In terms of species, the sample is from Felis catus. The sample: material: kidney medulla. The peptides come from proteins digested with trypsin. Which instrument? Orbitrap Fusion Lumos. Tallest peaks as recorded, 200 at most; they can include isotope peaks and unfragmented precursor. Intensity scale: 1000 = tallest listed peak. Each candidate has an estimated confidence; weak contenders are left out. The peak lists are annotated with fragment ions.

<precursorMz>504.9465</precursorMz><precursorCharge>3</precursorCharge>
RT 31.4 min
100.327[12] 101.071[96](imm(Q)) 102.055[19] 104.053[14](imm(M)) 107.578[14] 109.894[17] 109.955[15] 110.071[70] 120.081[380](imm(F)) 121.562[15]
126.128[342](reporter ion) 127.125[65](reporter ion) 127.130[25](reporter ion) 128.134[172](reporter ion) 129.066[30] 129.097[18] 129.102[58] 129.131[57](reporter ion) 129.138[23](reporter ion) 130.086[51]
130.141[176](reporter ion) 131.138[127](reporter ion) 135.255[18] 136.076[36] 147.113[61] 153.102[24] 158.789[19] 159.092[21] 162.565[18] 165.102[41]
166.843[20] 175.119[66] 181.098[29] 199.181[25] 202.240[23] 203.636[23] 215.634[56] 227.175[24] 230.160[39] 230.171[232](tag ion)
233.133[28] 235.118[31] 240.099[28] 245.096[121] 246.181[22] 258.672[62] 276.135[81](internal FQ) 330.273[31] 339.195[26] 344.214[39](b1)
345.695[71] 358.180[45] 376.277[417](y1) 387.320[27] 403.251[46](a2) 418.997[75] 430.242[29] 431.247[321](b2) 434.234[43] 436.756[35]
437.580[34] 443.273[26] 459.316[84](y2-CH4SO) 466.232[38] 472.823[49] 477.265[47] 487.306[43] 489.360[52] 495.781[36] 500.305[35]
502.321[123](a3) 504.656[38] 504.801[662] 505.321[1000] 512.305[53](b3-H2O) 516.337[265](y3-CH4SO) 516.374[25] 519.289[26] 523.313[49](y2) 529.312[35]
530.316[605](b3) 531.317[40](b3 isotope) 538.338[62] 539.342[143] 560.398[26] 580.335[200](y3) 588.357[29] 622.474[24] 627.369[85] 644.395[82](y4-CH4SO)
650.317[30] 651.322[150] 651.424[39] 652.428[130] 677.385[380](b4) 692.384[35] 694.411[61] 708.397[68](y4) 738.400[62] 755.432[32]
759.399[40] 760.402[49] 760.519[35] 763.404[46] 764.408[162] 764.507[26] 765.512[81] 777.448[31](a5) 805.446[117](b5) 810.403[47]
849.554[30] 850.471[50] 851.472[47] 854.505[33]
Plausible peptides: {"(+229.16)-NSVFQQGM(+15.99)K(+229.16)": "confident, 99%"}
Chemical formula: C60[13C]8H111N15[15N]2O19S; Calculated monoisotopic mass: 1511.8172 Da; Precursor error: +0.3 ppm; Matched intensity: 47%; Cleavages seen: 8 of 8; Precursor neutral mass: 1511.818 Da; Stretches of unproven order: none